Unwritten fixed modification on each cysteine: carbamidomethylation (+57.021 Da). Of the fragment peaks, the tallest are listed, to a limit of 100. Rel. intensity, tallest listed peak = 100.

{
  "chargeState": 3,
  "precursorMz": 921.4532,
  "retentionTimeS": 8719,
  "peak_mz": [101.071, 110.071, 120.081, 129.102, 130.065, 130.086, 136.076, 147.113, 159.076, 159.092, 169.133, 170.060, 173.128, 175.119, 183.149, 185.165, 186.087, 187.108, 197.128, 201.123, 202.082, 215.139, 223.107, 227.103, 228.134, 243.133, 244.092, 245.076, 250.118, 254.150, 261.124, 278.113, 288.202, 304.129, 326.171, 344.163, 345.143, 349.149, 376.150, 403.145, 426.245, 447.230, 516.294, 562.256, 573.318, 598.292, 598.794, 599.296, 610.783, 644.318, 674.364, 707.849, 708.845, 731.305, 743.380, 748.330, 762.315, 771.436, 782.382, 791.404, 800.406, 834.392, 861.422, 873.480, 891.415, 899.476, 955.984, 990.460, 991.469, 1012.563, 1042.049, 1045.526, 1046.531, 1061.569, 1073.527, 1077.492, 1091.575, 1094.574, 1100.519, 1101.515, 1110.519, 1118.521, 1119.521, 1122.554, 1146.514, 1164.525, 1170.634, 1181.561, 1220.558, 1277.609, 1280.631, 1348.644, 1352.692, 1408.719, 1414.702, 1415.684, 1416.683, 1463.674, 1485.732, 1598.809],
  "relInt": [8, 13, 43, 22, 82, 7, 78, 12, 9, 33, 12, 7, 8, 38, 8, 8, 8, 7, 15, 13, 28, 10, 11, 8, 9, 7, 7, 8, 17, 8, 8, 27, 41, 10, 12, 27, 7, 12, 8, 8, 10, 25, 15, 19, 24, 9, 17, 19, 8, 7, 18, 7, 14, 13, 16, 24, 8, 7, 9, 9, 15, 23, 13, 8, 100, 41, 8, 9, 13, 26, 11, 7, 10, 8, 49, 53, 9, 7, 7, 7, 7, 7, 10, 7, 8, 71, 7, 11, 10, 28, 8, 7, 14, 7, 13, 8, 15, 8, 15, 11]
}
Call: MRLENVGVLSAEDALSWGCTGPMLR (very high)
Molecular formula: C117H192N34O37S3
Calculated monoisotopic mass: 2761.3350 Da
Explained intensity: 43%
Backbone bonds with an ion: 19 of 24
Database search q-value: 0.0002
Neutral mass: 2761.338 Da
Residues the ladder does not order: M1-L3, E4-N5, S10-A11, P22-M23
Ions assigned:
159.076	int. SA
159.092	W immonium
175.119	y1
201.123	b3++
215.139	int. LE-CO
243.133	int. LE
244.092	int. EN
245.076	int. ED
288.202	y2
403.145	int. SAED
516.294	y4
573.318	y5
644.318	b5
674.364	y6
707.849	b13++
743.380	b6
791.404	b15-NH3++
800.406	b7
834.392	y7
891.415	y8
899.476	b8
955.984	b18-H2O++
1012.563	b9
1077.492	y9
1146.514	y10-H2O
1164.525	y10
1170.634	b11
1181.561	y22++
1277.609	y11
1348.644	y12
1414.702	b13
1463.674	y13
1485.732	b14
1598.809	b15

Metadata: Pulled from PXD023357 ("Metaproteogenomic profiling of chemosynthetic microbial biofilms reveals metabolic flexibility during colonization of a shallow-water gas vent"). Metaproteogenomic study of filamentous chemosynthetic microbial biofilms at a shallow-water CO2/H2S gas vent, comparing a young biofilm (grown 4 days on glass slides) with an established filament community on rocks. One sample of each stage was analysed by label-free metaproteomics, with metagenomes used for protein identification. The sample: organism: microbial mat metagenome (Epsilon- and Gammaproteobacteria); material: filamentous microbial biofilm; setting: shallow-water marine gas vent, about 3 m depth; extract: total protein, Laemmli buffer and urea, in-gel trypsin digest; method: label-free nanoLC-MS/MS, C18, Q Exactive HF, data-dependent acquisition. enzyme=trypsin.